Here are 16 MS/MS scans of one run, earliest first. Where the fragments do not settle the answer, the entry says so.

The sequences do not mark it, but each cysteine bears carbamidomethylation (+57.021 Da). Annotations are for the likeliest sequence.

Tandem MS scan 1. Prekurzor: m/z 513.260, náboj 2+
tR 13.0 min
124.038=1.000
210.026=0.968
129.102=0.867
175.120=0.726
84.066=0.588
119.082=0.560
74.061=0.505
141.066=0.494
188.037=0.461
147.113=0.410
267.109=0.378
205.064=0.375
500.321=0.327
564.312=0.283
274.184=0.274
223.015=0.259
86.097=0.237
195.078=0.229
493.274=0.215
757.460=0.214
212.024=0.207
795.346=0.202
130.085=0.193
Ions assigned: 147.11 -> y1 +K | 493.27 -> y4 +AM[Oxidation]K | 564.31 -> y5 +A | 205.06 -> b2 +GM[Oxidation] | 129.10 -> y1-18 | 130.09 -> y1-17 | 500.32 -> y5-64 | 757.46 -> y8-64 | 141.07 -> b2-64 | 86.10 -> imm. L/I
Proposed peptide: GM[Oxidation]GSIAAM[Oxidation]KK (fairly high)
Molecular formula: C41H76N12O14S2
Intensity explained: 36%

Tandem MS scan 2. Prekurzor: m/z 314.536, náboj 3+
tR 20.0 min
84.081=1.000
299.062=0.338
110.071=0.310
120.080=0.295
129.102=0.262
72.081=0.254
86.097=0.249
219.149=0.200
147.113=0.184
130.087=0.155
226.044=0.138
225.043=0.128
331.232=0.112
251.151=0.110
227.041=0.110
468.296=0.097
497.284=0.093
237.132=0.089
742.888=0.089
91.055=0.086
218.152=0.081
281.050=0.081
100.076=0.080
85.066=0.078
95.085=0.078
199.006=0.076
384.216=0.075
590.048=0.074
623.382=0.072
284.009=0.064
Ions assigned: 147.11 -> y1 +K | 218.15 -> y2 +A | 331.23 -> y3 +L | 468.30 -> y4 +H | 129.10 -> y1-18 | 130.09 -> y1-17 | 497.28 -> internal-FVHL | 72.08 -> imm. V | 84.08 -> imm. K-17 | 86.10 -> imm. L/I | 110.07 -> imm. H | 120.08 -> imm. F
Proposed peptide: KVFVHLAK (high)
Molecular formula: C46H76N12O9
Intensity explained: 61%

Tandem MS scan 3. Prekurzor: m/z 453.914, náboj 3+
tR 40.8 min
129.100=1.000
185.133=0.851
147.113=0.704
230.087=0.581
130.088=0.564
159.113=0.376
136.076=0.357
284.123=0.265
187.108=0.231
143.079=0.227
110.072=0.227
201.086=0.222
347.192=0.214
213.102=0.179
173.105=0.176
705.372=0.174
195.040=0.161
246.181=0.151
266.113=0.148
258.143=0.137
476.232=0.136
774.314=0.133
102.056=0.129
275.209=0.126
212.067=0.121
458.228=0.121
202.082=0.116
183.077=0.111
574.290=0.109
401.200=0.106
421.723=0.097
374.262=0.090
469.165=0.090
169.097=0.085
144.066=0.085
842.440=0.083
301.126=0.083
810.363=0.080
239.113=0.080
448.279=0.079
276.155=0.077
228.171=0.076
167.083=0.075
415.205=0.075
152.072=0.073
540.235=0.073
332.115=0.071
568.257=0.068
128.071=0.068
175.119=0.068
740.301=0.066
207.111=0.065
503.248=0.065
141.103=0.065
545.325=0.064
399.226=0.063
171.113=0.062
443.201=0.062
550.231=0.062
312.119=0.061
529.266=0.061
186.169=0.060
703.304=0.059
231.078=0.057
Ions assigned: 147.11 -> y1 +K | 275.21 -> y2 +K | 705.37 -> y6 | 842.44 -> y7 +H | 421.72 -> y7^2+ | 503.25 -> y8^2+ +Y | 574.29 -> y10^2+ +AA | 130.09 -> y1-17 | 443.20 -> internal-AAYH | 458.23 -> internal-DDVK | 469.17 -> internal-HTDD | 110.07 -> imm. H | 136.08 -> imm. Y
Proposed peptide: VIAAYHTDDVKK (high)
Molecular formula: C61H98N16O19
Intensity explained: 26%

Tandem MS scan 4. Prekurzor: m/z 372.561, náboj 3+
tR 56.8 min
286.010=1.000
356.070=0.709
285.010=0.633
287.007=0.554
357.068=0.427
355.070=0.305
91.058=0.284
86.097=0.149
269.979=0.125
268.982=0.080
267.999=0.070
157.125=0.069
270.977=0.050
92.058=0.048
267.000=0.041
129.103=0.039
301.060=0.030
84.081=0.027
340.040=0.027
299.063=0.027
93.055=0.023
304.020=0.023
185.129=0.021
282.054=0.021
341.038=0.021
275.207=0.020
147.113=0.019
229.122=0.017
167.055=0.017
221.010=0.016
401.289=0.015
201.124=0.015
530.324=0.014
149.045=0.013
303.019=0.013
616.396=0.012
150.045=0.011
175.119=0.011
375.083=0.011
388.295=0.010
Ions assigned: 147.11 -> y1 +K | 275.21 -> y2 +K | 388.30 -> y3 +I | 616.40 -> y5 +DI | 185.13 -> b2 +IA | 129.10 -> y1-18 | 84.08 -> imm. K-17 | 86.10 -> imm. L/I
Proposed peptide: IASDLDIIKK (fairly high)
Molecular formula: C50H90N12O16
Intensity explained: 6%

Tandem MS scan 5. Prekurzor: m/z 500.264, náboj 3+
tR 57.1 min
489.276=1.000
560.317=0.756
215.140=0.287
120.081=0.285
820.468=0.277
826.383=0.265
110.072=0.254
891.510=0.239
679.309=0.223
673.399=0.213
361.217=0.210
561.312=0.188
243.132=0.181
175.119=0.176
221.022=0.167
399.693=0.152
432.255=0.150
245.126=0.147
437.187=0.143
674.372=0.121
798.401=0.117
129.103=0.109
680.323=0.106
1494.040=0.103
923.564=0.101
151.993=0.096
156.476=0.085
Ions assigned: 175.12 -> y1 +R | 361.22 -> y3 +VS | 432.26 -> y4 +A | 489.28 -> y5 +G | 560.32 -> y6 +A | 673.40 -> y7 +L | 820.47 -> y8 +F | 891.51 -> y9 +A | 243.13 -> b2 +LE | 679.31 -> b6 | 826.38 -> b7 +F | 245.13 -> y2-17 | 215.14 -> a2 | 437.19 -> internal-NNHA | 110.07 -> imm. H | 120.08 -> imm. F
Proposed peptide: LENNHAFLAGAVSR (high)
Molecular formula: C65H103N21O20
Intensity explained: 78%

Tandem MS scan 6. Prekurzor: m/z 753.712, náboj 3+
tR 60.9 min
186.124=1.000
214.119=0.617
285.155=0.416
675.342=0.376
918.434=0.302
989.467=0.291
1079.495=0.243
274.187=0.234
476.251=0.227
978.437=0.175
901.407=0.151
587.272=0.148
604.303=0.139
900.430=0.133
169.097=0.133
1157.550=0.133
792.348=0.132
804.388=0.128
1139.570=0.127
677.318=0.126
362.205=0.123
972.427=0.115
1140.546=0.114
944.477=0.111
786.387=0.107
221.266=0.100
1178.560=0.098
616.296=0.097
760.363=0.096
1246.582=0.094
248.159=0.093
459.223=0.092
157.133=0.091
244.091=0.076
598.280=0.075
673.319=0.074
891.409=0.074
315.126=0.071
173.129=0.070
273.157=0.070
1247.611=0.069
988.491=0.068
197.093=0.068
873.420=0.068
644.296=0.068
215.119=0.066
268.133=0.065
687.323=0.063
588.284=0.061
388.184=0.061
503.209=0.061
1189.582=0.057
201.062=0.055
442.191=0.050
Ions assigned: 248.16 -> y2 +TK | 362.21 -> y3 +N | 476.25 -> y4 +N | 604.30 -> y5 +Q | 675.34 -> y6 +A | 804.39 -> y7 +E | 918.43 -> y8 +N | 989.47 -> y9 +A | 1189.58 -> y11 +SL | 1246.58 -> y12 +G | 214.12 -> b2 +NV | 285.16 -> b3 +A | 900.43 -> b9 | 459.22 -> y4-17 | 587.27 -> y5-17 | 786.39 -> y7-18 | 901.41 -> y8-17 | 972.43 -> y9-17 | 197.09 -> b2-17 | 268.13 -> b3-17 | 1139.57 -> b12-18 | 1140.55 -> b12-17 | 186.12 -> a2 | 244.09 -> internal-NE | 273.16 -> internal-SGK | 388.18 -> internal-SGKD
Proposed peptide: NVAISGKDDIGSLANEAQNNTK (high)
Molecular formula: C92H155N29O37
Intensity explained: 65%

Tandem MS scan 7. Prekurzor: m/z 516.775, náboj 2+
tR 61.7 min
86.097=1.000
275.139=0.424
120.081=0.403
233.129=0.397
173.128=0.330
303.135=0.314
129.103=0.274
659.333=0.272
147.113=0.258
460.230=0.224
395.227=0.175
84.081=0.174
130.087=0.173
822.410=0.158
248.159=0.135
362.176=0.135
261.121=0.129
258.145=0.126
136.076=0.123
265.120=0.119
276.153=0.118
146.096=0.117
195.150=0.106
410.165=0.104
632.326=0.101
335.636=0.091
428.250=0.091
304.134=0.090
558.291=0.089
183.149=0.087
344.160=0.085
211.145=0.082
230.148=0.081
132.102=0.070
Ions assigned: 147.11 -> y1 +K | 248.16 -> y2 +T | 395.23 -> y3 +F | 558.29 -> y4 +Y | 659.33 -> y5 +T | 822.41 -> y6 +Y | 460.23 -> y7^2+ +P | 211.15 -> b2 +IP | 129.10 -> y1-18 | 130.09 -> y1-17 | 230.15 -> y2-18 | 183.15 -> a2 | 233.13 -> internal-PY-28 | 261.12 -> internal-PY | 265.12 -> internal-YT | 84.08 -> imm. K-17 | 86.10 -> imm. L/I | 120.08 -> imm. F | 136.08 -> imm. Y
Proposed peptide: IPYTYFTK (high)
Molecular formula: C52H73N9O13
Intensity explained: 65%

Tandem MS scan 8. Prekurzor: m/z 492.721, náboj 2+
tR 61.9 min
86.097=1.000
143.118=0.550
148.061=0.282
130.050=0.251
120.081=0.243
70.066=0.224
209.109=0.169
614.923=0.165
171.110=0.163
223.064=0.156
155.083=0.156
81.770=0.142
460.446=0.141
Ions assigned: 148.06 -> y1 +E | 171.11 -> b2 +GL | 130.05 -> y1-18 | 143.12 -> a2 | 86.10 -> imm. L/I | 120.08 -> imm. F
Proposed peptide: GLIGSM[Oxidation]FDE (fairly high)
Molecular formula: C42H65N9O16S
Intensity explained: 68%

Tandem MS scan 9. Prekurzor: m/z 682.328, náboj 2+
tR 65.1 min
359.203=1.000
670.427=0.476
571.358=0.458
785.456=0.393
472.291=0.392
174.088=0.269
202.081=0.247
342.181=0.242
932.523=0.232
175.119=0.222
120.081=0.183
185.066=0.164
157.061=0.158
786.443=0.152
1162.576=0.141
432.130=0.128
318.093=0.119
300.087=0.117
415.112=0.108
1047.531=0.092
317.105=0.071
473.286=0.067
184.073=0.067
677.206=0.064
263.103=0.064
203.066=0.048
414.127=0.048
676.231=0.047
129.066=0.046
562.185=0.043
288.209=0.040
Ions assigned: 175.12 -> y1 +R | 359.20 -> y3 +PS | 472.29 -> y4 +I | 571.36 -> y5 +V | 670.43 -> y6 +V | 785.46 -> y7 +D | 932.52 -> y8 +F | 1047.53 -> y9 +D | 1162.58 -> y10 +D | 202.08 -> b2 +NS | 317.11 -> b3 +D | 432.13 -> b4 +D | 342.18 -> y3-17 | 184.07 -> b2-18 | 300.09 -> b3-17 | 414.13 -> b4-18 | 415.11 -> b4-17 | 562.19 -> b5-17 | 676.23 -> b6-18 | 677.21 -> b6-17 | 174.09 -> a2 | 203.07 -> internal-SD | 263.10 -> internal-DF | 318.09 -> internal-SDD | 120.08 -> imm. F
Proposed peptide: NSDDFDVVIPSR (high)
Molecular formula: C58H90N16O22
Intensity explained: 89%

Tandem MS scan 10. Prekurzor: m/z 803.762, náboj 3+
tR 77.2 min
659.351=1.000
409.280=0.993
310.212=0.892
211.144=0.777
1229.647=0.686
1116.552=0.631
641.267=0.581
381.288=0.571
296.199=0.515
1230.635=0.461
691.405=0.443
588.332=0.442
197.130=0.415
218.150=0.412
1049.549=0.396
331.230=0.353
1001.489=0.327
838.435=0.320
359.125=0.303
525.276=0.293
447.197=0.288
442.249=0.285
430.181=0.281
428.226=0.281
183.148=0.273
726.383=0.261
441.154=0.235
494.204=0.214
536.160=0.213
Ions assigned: 218.15 -> y2 +AK | 331.23 -> y3 +L | 588.33 -> y5 +EQ | 1116.55 -> y10 | 1229.65 -> y11 +L | 211.14 -> b2 +LP | 310.21 -> b3 +V | 409.28 -> b4 +V | 691.41 -> b7 +PAN | 838.44 -> b8 +M[Oxidation] | 428.23 -> y8-17^2+ | 1049.55 -> b10-18 | 183.15 -> a2 | 381.29 -> a4 | 197.13 -> internal-PV | 296.20 -> internal-PVV
Proposed peptide: LPVVPANM[Oxidation]QTILDENVAEQLAK (fairly high)
Molecular formula: C105H177N27O35S
Intensity explained: 64%

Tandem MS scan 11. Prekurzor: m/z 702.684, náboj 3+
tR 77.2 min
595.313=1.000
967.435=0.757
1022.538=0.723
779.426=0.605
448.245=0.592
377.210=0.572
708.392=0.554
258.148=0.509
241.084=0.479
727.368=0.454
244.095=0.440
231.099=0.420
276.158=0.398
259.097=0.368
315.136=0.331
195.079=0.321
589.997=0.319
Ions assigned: 276.16 -> y2 +EK | 377.21 -> y3 +T | 448.25 -> y4 +A | 595.31 -> y5 +F | 708.39 -> y6 +I | 779.43 -> y7 +A | 1022.54 -> y9 +DQ | 259.10 -> b2 +EE | 258.15 -> y2-18 | 241.08 -> b2-18 | 967.44 -> b8-18 | 231.10 -> a2 | 244.10 -> internal-NE | 315.14 -> internal-DQA
Proposed peptide: EEVDLRNEVDQAIFATEK (fairly high)
Molecular formula: C90H144N24O34
Intensity explained: 88%

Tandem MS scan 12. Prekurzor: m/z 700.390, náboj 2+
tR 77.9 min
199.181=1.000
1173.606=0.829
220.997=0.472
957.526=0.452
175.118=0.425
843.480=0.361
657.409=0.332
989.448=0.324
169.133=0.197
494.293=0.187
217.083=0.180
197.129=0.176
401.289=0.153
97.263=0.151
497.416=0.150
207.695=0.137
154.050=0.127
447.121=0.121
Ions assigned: 175.12 -> y1 +R | 401.29 -> y3 +LL | 657.41 -> y5 +QQ | 843.48 -> y6 +W | 957.53 -> y7 +N | 1173.61 -> y9 +SE | 199.18 -> a2 | 217.08 -> internal-SE
Proposed peptide: ILSENWQQLLR (high)
Molecular formula: C63H102N18O18
Intensity explained: 65%

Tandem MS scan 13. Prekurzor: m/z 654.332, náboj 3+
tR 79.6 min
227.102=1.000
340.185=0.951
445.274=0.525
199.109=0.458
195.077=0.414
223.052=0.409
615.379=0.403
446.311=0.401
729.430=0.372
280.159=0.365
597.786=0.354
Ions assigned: 445.27 -> y4 | 615.38 -> y6 +GL | 729.43 -> y7 +N | 340.19 -> internal-PEL
Proposed peptide: GANPELIEM[Oxidation]FNNGLANLK (low)

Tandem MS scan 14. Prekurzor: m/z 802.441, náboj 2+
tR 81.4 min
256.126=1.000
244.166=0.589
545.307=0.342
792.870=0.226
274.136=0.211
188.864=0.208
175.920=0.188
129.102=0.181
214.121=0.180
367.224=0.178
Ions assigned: 244.17 -> y2 +PK | 545.31 -> y5 +GML | 274.14 -> b3 +SSV | 129.10 -> y1-18 | 256.13 -> b3-18 | 214.12 -> internal-VN
Proposed peptide: SSVVNSSTALLGMLPK (low)

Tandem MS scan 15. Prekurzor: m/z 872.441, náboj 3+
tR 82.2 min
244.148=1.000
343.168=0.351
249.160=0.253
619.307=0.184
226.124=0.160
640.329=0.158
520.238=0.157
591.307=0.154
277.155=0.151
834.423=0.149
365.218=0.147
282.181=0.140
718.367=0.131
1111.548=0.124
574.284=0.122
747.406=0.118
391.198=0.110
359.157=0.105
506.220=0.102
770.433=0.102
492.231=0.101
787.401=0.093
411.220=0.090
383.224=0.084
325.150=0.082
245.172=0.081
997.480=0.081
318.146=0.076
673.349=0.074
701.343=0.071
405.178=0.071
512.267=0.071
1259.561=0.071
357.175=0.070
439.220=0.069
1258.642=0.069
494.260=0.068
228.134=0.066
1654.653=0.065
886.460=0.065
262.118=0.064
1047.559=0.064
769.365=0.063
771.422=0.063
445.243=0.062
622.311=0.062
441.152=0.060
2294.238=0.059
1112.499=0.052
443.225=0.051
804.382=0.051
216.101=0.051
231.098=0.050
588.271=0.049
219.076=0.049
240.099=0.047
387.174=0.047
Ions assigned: 747.41 -> y7 | 834.42 -> y8 +S | 1111.55 -> y10 +NY | 277.16 -> b2 +YL | 391.20 -> b3 +N | 520.24 -> b4 +E | 619.31 -> b5 +V | 718.37 -> b6 +V | 886.46 -> b8 +PA | 770.43 -> y8-64 | 701.34 -> b6-17 | 249.16 -> a2 | 282.18 -> internal-PAL | 318.15 -> internal-VM[Oxidation]A | 357.18 -> internal-LNE | 359.16 -> internal-TEQ | 405.18 -> internal-EQF | 506.22 -> internal-TEQF | 512.27 -> internal-PALTE | 640.33 -> internal-PALTEQ
Proposed peptide: YLNEVVPALTEQFNYSSVM[Oxidation]AVPK (fairly high)
Molecular formula: C119H183N27O37S
Intensity explained: 38%

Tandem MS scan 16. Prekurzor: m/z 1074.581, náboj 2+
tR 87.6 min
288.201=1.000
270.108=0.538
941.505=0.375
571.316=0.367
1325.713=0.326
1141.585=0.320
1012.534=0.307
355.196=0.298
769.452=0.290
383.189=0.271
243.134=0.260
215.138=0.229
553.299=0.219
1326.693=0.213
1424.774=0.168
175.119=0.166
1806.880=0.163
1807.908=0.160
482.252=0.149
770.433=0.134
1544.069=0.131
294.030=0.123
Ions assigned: 175.12 -> y1 +R | 288.20 -> y2 +L | 571.32 -> y5 +PAD | 769.45 -> y7 +VV | 941.51 -> y9 +GD | 1012.53 -> y10 +A | 1141.59 -> y11 +E | 1325.71 -> y13 +AL | 1424.77 -> y14 +V | 243.13 -> b2 +EL | 553.30 -> y5-18 | 215.14 -> a2 | 270.11 -> internal-PGD
Proposed peptide: ELVPGDIVALEAGDVVPADLR (high)
Molecular formula: C95H158N24O32
Intensity explained: 74%

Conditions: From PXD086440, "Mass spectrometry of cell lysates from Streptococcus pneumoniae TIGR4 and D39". The study covers Streptococcus pneumoniae TIGR4 and Streptococcus pneumoniae D39. Sample conditions: strain: TIGR4; genotype: wild type; material: cell lysate; extract: size-exclusion fractions 4-5, >10 kDa, SDS-PAGE band. Proteolysis: trypsin. The mass spectrometer was Q Exactive HF.